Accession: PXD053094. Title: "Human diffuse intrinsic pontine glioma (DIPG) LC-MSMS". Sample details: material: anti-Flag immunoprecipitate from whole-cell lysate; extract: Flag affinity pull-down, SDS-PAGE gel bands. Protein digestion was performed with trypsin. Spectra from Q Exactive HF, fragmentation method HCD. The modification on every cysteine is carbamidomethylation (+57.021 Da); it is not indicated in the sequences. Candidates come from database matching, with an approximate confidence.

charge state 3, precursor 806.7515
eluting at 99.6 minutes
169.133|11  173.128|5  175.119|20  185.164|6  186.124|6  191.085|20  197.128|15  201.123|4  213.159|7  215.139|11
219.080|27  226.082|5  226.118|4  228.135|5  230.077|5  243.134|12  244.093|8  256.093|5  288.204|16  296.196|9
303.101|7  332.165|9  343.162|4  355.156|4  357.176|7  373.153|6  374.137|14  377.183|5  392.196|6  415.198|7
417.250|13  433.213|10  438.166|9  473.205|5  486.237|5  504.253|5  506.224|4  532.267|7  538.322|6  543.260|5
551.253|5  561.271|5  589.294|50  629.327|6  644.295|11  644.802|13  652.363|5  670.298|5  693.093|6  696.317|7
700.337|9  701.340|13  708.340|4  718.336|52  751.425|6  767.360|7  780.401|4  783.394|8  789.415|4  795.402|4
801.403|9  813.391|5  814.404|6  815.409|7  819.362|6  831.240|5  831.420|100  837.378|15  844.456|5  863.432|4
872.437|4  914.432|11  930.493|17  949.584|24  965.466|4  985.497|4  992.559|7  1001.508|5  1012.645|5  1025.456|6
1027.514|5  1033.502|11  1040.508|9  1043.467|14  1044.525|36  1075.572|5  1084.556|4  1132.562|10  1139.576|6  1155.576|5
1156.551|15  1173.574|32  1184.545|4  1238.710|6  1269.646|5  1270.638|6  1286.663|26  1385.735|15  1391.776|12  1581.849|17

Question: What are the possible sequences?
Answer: SMITAGFEPVVIENVLEGDELR - near certain

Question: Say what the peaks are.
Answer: y1 +R 175.119, y2 +L 288.204, y3 +E 417.250, y4 +D 532.267, y5 +G 589.294, y6 +E 718.336, y7 +L 831.420, y8 +V 930.493, y9 +N 1044.525, y10 +E 1173.574, y11 +I 1286.663, y12 +V 1385.735, y14 +PV 1581.849, b2 +SM 219.080, b3 +I 332.165, b4 +T 433.213, b5 +A 504.253, b6 +G 561.271, b7 +F 708.340, b8 +E 837.378, b10 +PV 1033.502, b11 +V 1132.562, y7-NH3 814.404, y9-NH3 1027.514, y10-H2O 1155.576, y10-NH3 1156.551, y11-NH3 1269.646, b4-H2O 415.198, b5-H2O 486.237, b6-H2O 543.260, b8-H2O 819.362, a2 191.085, int(PV-CO) 169.133, int(VI-CO) 185.164, int(PV) 197.128, int(VI) 213.159, int(IT) 215.139, int(EN-H2O) 226.082, int(IE) 243.134, int(EN) 244.093, int(PVV) 296.196, int(ENV) 343.162, int(IEN) 357.176, int(TAGF) 377.183, int(PVVIE) 538.322, int(PVVIEN) 652.363